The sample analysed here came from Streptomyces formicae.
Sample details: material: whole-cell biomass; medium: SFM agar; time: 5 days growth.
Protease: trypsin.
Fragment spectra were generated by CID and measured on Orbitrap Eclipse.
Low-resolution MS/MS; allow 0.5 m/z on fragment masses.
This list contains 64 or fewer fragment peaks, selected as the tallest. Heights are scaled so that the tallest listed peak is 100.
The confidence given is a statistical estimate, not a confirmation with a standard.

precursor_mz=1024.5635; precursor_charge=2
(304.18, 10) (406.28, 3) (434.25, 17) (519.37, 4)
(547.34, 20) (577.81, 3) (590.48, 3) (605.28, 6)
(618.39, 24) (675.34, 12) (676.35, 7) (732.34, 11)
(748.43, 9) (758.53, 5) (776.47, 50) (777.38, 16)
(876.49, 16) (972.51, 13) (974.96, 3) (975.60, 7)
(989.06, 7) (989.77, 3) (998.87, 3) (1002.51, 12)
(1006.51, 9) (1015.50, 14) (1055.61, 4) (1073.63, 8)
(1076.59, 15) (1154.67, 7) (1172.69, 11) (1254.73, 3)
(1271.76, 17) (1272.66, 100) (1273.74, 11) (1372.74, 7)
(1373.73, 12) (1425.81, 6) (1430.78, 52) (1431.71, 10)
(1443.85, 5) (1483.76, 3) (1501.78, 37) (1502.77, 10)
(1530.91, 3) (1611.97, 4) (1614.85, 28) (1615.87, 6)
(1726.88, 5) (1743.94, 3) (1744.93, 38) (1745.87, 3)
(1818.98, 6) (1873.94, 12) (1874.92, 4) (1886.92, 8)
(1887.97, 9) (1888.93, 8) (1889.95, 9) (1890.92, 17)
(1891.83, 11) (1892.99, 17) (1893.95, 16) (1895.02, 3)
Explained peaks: y2 +ER at 304.18 | y5 +SVD at 605.28 | y6 +A at 676.35 | y7 +T at 777.38 | y8 +V at 876.49 | y9 +V at 975.60 | y10 +T at 1076.59 | y12 +PV at 1272.66 | y13 +T at 1373.73 | y14 +G at 1430.78 | y15 +A at 1501.78 | y16 +L at 1614.85 | b1 +[TMTpro]-E at 434.25 | b2 +L at 547.34 | b3 +A at 618.39 | b4 +G at 675.34 | b5 +T at 776.47 | b7 +PV at 972.51 | b8 +T at 1073.63 | b9 +V at 1172.69 | b10 +V at 1271.76 | b11 +T at 1372.74 | b12 +A at 1443.85 | b13 +S at 1530.91 | b15 +VD at 1744.93 | b16 +E at 1873.94 | y15-H2O at 1483.76 | b5-H2O at 758.53 | b8-H2O at 1055.61 | b9-H2O at 1154.67 | b12-H2O at 1425.81 | b14-H2O at 1611.97 | b15-H2O at 1726.88 | a1 at 406.28 | a2 at 519.37 | a3 at 590.48 | a5 at 748.43 | p-H2O^2 at 1015.50 | y12 13C at 1273.74 | y14 13C at 1431.71 | y15 13C at 1502.77 | y16 13C at 1615.87 | b15 13C at 1745.87 | b16 13C at 1874.92
Sequence: [TMTpro]-ELAGTPVTVVTASVDER (99%)
Mods: a TMTpro tag on the N-terminus
Chemical formula: C82[13C]7H151N21[15N]2O31
Theoretical neutral mass: 2047.1122 Da
Error: +0.1 ppm
Intensity explained: 80%
Cleavages seen: 14 of 16
Protein's organism: Streptomyces formicae
Measured neutral mass: 2047.112 Da